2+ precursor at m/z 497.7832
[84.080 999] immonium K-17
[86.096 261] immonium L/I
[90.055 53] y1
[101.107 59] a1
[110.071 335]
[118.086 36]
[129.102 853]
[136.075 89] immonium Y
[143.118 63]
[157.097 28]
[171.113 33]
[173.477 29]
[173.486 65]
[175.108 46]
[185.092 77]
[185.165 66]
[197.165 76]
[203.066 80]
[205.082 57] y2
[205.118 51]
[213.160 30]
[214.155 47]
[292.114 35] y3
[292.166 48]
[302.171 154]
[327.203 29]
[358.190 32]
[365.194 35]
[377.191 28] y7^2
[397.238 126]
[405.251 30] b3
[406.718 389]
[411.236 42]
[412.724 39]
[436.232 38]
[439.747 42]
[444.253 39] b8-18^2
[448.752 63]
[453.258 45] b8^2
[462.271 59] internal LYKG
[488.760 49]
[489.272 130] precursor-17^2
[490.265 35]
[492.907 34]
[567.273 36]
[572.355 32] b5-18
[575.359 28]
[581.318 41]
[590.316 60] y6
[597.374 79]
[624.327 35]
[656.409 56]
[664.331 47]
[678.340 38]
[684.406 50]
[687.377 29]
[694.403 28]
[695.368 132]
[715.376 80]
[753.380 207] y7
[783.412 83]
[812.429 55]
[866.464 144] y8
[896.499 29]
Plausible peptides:
1) KLYKGLSDA - high
Formula: C45H75N11O14
Source protein: Mediator of RNA polymerase II transcription subunit 1 (MED1, Q15648)
Position in protein: 478-486
Protein's organism: Homo sapiens
Observed mass: 993.552 Da
Probably co-isolated: VILRDSHGV (2+, m/z 498.29): 118.086 y1, 175.108 y2, 213.160 b2, 597.374 b5, 684.406 b6, 783.412 y7, 896.499 y8

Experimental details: The sample was obtained from Homo sapiens. Conditions of this sample: run type: fraction series; strain: SK-N-MC expressing HLA-A*02:01; material: cells; health: Ewing sarcoma; treatment: interferon gamma; dose: 100 IU/mL; time: 24 h; extract: HLA class I peptides (bb7.2 immunoprecipitation); fraction: 3. Data were acquired on peptides that had not been treated with a protease. Instrument and fragmentation method: Orbitrap Fusion, HCD.